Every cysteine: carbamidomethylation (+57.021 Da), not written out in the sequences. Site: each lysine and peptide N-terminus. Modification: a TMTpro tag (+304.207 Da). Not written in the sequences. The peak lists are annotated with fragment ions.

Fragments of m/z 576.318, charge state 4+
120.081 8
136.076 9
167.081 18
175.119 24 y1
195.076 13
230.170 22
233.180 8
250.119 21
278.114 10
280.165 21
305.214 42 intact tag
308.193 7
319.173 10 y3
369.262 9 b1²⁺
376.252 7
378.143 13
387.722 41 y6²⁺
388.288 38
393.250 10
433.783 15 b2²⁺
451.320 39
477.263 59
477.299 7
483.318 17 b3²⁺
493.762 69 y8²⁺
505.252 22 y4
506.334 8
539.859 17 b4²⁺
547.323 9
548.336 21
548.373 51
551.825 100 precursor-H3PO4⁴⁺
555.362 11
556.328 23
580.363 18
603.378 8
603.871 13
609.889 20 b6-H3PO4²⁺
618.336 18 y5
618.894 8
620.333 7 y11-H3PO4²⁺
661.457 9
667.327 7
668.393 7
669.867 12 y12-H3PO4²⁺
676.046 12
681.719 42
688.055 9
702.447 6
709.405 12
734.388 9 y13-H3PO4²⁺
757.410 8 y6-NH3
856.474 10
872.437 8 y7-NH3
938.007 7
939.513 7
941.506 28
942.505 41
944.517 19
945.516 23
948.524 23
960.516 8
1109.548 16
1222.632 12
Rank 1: KEVLAS(+79.97)PDRLWGSR, high, 99%
Share of listed intensity explained: 37%
Source protein: 182 kDa tankyrase-1-binding protein (TNKS1BP1, Q9C0C2)
Protein positions: 173-186
Order not fixed by the main ion series: A5-S6, P7-D8, G12-S13

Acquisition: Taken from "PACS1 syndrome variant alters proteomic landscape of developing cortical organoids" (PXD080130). The sample was obtained from Homo sapiens. The sample: material: cortical organoids. The digest was prepared with trypsin. The peptide ions were fragmented by HCD; the mass spectrometer was Orbitrap Fusion Lumos.